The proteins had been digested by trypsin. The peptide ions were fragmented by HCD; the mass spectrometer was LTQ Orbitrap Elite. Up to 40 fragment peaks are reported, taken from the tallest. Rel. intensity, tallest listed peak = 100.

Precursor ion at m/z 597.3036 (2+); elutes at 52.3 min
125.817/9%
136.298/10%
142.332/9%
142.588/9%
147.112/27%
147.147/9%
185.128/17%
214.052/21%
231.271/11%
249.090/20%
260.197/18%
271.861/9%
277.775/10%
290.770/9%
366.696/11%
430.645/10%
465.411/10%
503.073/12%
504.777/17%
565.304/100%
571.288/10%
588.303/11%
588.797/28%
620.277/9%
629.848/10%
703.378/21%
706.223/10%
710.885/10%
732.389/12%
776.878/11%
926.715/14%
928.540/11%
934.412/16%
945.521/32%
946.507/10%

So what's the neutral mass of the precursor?
The m/z less the proton mass (1.00728), all multiplied by 2, is 1192.593 Da.

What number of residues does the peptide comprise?
The peptide has 9 residues.

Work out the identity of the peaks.
147.11: y1+, 260.20: y2+, 703.38: y5+, 945.52: y7+, 249.09: b2+, 620.28: b5+, 934.41: b7+, 565.30: prec-CH4SO++, 588.30: prec-H2O++, 588.80: prec-NH3++

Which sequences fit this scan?
#1 TM(+15.99)NKEWQLK (0.99)

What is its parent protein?
Cytochrome c oxidase subunit 5A, mitochondrial (COX5A, P00424), residues 123 to 131.